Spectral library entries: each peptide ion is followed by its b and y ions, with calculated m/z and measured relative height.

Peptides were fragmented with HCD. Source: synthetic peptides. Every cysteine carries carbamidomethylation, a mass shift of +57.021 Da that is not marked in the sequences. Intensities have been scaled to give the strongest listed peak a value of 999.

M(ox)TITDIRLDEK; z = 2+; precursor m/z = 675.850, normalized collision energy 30
147.113	461	y1
249.090	653	b2
276.155	577	y2
362.174	307	b3
391.182	38	y3
463.222	38	b4
495.267	77	y8^2+
504.266	38	y4
551.809	192	y9^2+
578.249	77	b5
602.333	77	y10^2+
660.367	192	y5
773.452	577	y6
888.479	230	y7
989.526	999	y8
1075.545	384	b9
1102.610	538	y9
1203.658	154	y10
1204.588	154	b10

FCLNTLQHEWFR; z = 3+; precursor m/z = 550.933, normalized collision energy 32
175.119	240	y1
308.106	509	b2
322.187	90	y2
387.688	110	y5^2+
421.190	30	b3
451.717	70	y6^2+
508.267	440	y3
558.783	360	y8^2+
615.804	669	y9^2+
636.281	40	b5
637.309	390	y4
672.346	999	y10^2+
752.362	589	y11^2+
774.368	639	y5
902.427	579	y6
1015.511	230	y7
1116.558	170	y8
1230.601	120	y9

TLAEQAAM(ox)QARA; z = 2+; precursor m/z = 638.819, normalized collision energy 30
215.139	190	b2
246.156	310	y2
286.176	90	b3
317.193	230	y3
332.166	20	y6^2+
367.684	30	y7^2+
415.219	260	b4
431.714	140	y8^2+
445.252	320	y4
496.235	90	y9^2+
543.277	120	b5
592.287	380	y5
594.296	60	b11^2+
614.314	110	b6
663.324	879	y6
685.352	40	b7
734.361	999	y7
832.387	20	b8
862.420	919	y8
960.445	20	b9
991.463	539	y9
1031.483	20	b10

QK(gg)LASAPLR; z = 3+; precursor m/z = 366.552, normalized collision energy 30
175.119	390	y1
193.132	420	y3^2+
288.203	250	y2
371.204	40	b2
385.256	999	y3
456.293	140	y4
484.288	40	b3
543.325	310	y5
614.362	110	y6
642.357	30	b5
727.446	30	y7

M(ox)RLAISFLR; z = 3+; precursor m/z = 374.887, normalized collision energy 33
175.119	400	y1
209.118	20	b3^2+
288.203	320	y2
304.144	160	b2
417.228	250	b3
435.271	310	y3
488.265	859	b4
522.303	999	y4
601.349	80	b5
635.388	90	y5
688.381	10	b6

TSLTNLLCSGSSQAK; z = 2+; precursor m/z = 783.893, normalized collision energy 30
147.113	120	y1
189.087	170	b2
218.150	110	y2
302.171	120	b3
346.208	50	y3
403.219	130	b4
412.682	10	y8^2+
433.241	110	y4
517.262	70	b5
520.273	90	y5
577.294	250	y6
630.346	160	b6
633.311	10	y12^2+
664.326	410	y7
689.853	20	y13^2+
824.357	999	y8
937.441	969	y9
1050.525	290	y10
1164.568	340	y11
1265.615	240	y12

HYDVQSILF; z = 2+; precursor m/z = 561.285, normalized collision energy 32
166.086	617	y1
279.170	592	y2
301.130	185	b2
322.145	136	b5^2+
365.661	148	b6^2+
416.156	173	b3
515.225	432	b4
643.283	518	b5
730.315	999	b6
843.400	506	b7
956.484	123	b8

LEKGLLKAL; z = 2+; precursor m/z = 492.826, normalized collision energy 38
132.102	999	y1
203.139	819	y2
243.134	569	b2
331.234	989	y3
371.229	160	b3
371.763	430	y7^2+
391.760	30	b7^2+
427.279	300	b8^2+
428.250	430	b4
436.284	220	y8^2+
444.318	290	y4
541.334	470	b5
557.402	60	y5
614.424	400	y6
654.419	310	b6
742.519	410	y7
782.513	50	b7
853.551	60	b8
871.561	130	y8